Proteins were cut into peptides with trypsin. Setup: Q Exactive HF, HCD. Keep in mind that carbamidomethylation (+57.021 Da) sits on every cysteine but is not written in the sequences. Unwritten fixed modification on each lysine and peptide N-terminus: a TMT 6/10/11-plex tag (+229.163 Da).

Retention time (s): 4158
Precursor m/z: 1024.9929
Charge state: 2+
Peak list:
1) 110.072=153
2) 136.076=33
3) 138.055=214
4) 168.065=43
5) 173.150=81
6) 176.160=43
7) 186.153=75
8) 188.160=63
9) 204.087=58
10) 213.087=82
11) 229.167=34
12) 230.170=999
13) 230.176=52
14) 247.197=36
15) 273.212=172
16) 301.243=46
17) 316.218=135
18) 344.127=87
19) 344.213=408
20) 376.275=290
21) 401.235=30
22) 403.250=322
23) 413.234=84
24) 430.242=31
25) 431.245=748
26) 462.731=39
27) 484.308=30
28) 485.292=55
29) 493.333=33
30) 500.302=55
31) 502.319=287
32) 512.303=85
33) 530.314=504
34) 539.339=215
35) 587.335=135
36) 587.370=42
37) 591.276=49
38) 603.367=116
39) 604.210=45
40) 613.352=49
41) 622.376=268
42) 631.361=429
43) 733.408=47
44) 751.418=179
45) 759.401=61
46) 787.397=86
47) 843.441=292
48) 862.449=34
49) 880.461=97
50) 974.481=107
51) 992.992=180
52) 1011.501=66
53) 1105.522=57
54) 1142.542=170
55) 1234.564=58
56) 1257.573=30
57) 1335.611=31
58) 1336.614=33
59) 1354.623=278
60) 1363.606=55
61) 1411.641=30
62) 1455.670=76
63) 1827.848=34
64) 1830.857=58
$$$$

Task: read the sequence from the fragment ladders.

For the precursor at m/z 1024.9929 in charge state 2+, the neutral mass is 2047.971 Da.

In the b series, reading runs from the N-terminus and begins at a proton (1.007):
b1 344.213: +343.206 = N with the terminal +229.16
b2 431.245: +87.032 = S
b3 530.314: +99.069 = V
b4 631.361: +101.047 = T
b6 843.441: +212.080 = a gap that could be D + P
b7 974.481: +131.040 = M
b8 1105.522: +131.041 = M
b9 1234.564: +129.042 = E
b10 1363.606: +129.042 = E
End of the b ladder to MH+ - H2O: 667.36 = a gap of unknown composition

From these steps alone: NSVT[212.080]MMEE[667.36].

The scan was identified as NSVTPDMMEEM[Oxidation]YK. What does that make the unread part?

212.080 = PD (calculated 212.080)
667.36 = M[Oxidation]YK[TMT6plex] (calculated 667.357)
Total: 2047.967 Da calculated, 2047.971 Da from the precursor.

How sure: 99%
Peak assignments:
376.275	y1 +K
539.339	y2 +Y
344.213	b1 +N
431.245	b2 +S
530.314	b3 +V
631.361	b4 +T
843.441	b6 +PD
974.481	b7 +M
1105.522	b8 +M
1234.564	b9 +E
1363.606	b10 +E
622.376	y3-CH4SO
751.418	y4-CH4SO
880.461	y5-CH4SO
1011.501	y6-CH4SO
1142.542	y7-CH4SO
1257.573	y8-CH4SO
1354.623	y9-CH4SO
1455.670	y10-CH4SO
413.234	b2-H2O
512.303	b3-H2O
613.352	b4-H2O
316.218	a1
403.250	a2
502.319	a3
603.367	a4
1335.611	a10
992.992	parent-CH4SO²⁺
213.087	internal PD
344.127	internal PDM
604.210	internal PDMME
136.076	Y immonium
230.170	whole tag
1336.614	a10 13C